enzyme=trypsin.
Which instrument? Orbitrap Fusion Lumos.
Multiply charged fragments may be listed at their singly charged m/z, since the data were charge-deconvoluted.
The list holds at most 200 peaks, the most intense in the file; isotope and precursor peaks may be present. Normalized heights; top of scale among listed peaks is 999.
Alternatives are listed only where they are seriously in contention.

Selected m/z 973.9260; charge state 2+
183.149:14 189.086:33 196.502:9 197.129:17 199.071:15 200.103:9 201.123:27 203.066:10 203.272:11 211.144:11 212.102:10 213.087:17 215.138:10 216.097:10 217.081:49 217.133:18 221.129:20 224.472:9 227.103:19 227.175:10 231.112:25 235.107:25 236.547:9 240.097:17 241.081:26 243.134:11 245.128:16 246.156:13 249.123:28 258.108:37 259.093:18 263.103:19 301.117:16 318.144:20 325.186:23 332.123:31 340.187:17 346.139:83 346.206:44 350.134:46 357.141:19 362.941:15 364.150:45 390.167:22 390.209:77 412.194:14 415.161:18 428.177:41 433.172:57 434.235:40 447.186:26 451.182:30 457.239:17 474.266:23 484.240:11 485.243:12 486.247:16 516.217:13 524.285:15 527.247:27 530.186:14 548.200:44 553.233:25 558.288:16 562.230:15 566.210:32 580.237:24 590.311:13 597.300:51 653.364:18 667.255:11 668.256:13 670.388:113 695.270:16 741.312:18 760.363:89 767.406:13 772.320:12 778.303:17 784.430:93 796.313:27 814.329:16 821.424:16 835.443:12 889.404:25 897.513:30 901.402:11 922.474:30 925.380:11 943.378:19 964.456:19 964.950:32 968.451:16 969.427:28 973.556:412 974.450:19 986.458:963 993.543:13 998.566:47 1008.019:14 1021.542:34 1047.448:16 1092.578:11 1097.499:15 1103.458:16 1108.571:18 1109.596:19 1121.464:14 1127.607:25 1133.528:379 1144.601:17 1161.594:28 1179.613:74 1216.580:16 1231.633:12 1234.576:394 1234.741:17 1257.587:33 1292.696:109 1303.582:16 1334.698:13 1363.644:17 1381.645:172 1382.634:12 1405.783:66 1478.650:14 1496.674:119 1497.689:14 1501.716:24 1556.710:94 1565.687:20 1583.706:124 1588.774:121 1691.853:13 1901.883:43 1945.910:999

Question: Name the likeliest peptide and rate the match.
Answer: DTFSDFTFPEYYSTAR
Confidence: 99%

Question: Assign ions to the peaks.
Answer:
986.458 y8+
1234.576 y10+
1133.528 y9+
1381.645 y11+
1583.706 y13+
1496.674 y12+
760.363 y6+
346.139 b3-H2O+
433.172 b4-H2O+
597.300 y5+
217.081 b2+
350.134 internal FSD
364.150 b3+
548.200 b5-H2O+
434.235 y4+
189.086 a2+
566.210 b5+
332.123 internal FSD-H2O
451.182 b4+
249.123 internal TF
969.427 y8-NH3+
796.313 b7-H2O+
553.233 internal PEYY
235.107 internal FS
889.404 y7+
231.112 internal TF-H2O
390.167 internal PEY
221.129 internal TF-CO
1565.687 y13-H2O+
227.103 internal PE
263.103 internal DF
943.378 b8-H2O+
217.133 internal FP-CO
741.312 internal PEYYST
1363.644 y11-H2O+
968.451 y8-H2O+
814.329 b7+
695.270 b6-H2O+
245.128 internal FP
199.071 b2-H2O+
1497.689 y12+ iso1
1478.650 y12-H2O+
246.156 y2+
203.066 internal SD

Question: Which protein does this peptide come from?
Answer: Exosome complex exonuclease DIS3 (DIS3, Q08162), residues 248 to 263.

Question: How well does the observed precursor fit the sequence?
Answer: The theoretical value, m/z 973.9258, yields a relative error of +0.2 ppm.

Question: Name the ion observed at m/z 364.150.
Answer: The ion observed at m/z 364.150 is b3+. It represents the first 3 residues (DTF), charge 1+.